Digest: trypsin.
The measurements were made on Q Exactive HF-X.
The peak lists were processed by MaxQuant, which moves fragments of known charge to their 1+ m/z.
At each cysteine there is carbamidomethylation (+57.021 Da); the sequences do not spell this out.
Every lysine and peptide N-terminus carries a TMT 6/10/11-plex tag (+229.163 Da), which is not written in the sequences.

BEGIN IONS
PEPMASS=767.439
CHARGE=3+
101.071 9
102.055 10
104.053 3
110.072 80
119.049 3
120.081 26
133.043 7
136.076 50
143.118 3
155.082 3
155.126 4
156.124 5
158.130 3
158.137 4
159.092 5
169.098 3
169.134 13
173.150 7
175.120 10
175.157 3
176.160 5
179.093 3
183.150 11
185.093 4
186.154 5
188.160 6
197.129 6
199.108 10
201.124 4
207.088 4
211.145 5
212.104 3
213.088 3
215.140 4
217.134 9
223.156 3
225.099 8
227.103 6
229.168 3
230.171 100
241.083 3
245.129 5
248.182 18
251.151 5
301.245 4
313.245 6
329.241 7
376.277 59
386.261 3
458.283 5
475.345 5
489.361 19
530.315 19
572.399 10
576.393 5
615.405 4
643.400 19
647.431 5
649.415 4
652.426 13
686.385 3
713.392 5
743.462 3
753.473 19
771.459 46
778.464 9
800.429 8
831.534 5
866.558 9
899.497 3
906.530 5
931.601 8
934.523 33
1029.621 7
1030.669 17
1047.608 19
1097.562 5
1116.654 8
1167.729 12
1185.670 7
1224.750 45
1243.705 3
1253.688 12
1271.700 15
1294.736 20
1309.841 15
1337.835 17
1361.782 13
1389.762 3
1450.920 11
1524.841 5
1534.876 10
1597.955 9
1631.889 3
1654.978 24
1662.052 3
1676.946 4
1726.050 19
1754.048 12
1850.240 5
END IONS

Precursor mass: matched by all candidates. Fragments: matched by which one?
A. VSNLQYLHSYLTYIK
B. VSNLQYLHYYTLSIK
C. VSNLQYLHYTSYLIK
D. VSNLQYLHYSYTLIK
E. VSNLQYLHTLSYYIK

Option A, VSNLQYLHSYLTYIK. Compare the matched b and y ions: 14 for A, 11 for B, 10 for C, 11 for D and 11 for E.

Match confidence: high, 99%
Ions assigned:
y1 376.277
y2 489.361
y3 652.426
y4 753.473
y5 866.558
y6 1029.621
y7 1116.654
b1 329.241
b3 530.315
b4 643.400
b5 771.459
b6 934.523
b7 1047.608
b9 1271.700
a1 301.245
a4 615.405
a5 743.462
a6 906.530
a9 1243.705
imm Q 101.071
imm H 110.072
imm Y 136.076
cleaved tag 230.171